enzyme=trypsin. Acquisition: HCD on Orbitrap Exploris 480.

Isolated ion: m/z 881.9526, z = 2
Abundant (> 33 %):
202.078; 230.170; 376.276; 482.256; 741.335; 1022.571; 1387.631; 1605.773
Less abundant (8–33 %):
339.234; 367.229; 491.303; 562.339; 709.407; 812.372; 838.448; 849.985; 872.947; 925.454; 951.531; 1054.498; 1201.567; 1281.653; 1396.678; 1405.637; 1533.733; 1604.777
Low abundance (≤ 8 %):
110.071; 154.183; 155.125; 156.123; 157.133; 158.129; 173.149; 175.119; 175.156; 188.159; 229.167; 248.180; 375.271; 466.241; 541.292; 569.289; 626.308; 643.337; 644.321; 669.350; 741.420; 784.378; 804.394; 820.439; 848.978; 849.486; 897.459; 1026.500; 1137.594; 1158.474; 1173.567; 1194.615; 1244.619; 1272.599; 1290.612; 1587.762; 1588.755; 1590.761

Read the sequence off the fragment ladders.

Precursor: m/z 881.9526; charge: 2+; neutral mass: 1761.891 Da.

y ions in order from the C-terminus, measured from water plus a proton (19.018):
y1 376.276: +357.258 = K(+229.16)
y2 491.303: +115.027 = D
y3 562.339: +71.036 = A
y4 709.407: +147.068 = F
y5 838.448: +129.041 = E
y6 951.531: +113.083 = L/I
y7 1022.571: +71.040 = A
y8 1137.594: +115.023 = D
y9 1194.615: +57.021 = G
y10 1281.653: +87.038 = S
y11 1396.678: +115.025 = D
MH+ minus the last y ion: 366.22 = H with the terminal +229.16

b ladder, read from the N-terminal end, beginning with a proton (1.007):
b1 367.229: +366.222 = H with the terminal +229.16
b2 482.256: +115.027 = D
b3 569.289: +87.033 = S
b4 626.308: +57.019 = G
b5 741.335: +115.027 = D
b6 812.372: +71.037 = A
b7 925.454: +113.082 = L/I
b8 1054.498: +129.044 = E
b9 1201.567: +147.069 = F
b10 1272.599: +71.032 = A
b11 1387.631: +115.032 = D
Last b -> MH+ - H2O (whole peptide): 357.26 = K(+229.16)

Peptide matched to the spectrum: [TMT6plex]-HDSGDALEFADK[TMT6plex], computed mass 1761.894 Da. The masses do not tell L from I, so that choice is not read from the ladders.

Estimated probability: 99%
What each peak is:
m/z 230.170: intact tag
m/z 376.276: y1+
m/z 741.335: b5+
m/z 482.256: b2+
m/z 1387.631: b11+
m/z 1022.571: y7+
m/z 367.229: b1+
m/z 709.407: y4+
m/z 1281.653: y10+
m/z 1054.498: b8+
m/z 1396.678: y11+
m/z 872.947: parent-H2O++
m/z 838.448: y5+
m/z 925.454: b7+
m/z 491.303: y2+
m/z 812.372: b6+
m/z 562.339: y3+
m/z 339.234: a1+
m/z 1201.567: b9+
m/z 951.531: y6+
m/z 1272.599: b10+
m/z 1194.615: y9+
m/z 569.289: b3+
m/z 626.308: b4+
m/z 897.459: a7+
m/z 1137.594: y8+
m/z 1173.567: a9+
m/z 1026.500: a8+
m/z 820.439: y5-H2O+
m/z 110.071: H immonium
m/z 784.378: a6+
m/z 541.292: a3+